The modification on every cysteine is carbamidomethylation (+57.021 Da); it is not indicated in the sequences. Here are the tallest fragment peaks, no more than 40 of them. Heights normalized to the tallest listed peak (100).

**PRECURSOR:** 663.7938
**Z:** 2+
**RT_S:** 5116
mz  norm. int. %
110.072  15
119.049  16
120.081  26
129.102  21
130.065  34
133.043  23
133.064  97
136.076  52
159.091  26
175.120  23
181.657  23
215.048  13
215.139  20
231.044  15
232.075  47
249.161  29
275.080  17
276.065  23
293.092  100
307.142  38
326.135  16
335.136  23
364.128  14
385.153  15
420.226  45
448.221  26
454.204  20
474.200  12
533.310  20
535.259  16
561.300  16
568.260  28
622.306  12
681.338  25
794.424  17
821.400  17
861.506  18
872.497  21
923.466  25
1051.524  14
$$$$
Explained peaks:
| m/z | ion |
|---|---|
| 133.043 | Imm-C(cam) |
| 136.076 | Imm-Y |
| 159.091 | Imm-W |
| 275.080 | y2-H2O |
| 276.065 | y2-NH3 |
| 293.092 | y2 |
| 335.136 | internal GGGY |
| 364.128 | y3 |
| 420.226 | a5 |
| 448.221 | b5 |
| 474.200 | internal DTWA |
| 533.310 | a6 |
| 561.300 | b6 |
Sequence: LGGGYIDTWACN (confidence 90%)
Molecular formula: C58H83N15O19S; Calculated mass: 1325.5710 Da; Cleavages seen: 4 of 11; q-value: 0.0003; Neutral mass: 1325.573 Da

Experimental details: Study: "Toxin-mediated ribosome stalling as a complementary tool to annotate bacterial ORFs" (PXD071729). The sample material stems from Mycobacterium tuberculosis H37Rv. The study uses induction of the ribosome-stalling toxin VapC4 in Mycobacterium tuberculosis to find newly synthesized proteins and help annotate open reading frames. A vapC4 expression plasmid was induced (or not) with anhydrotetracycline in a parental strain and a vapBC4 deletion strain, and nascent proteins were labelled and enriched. Enzyme used for proteolysis: trypsin. Acquisition was done on Orbitrap Eclipse.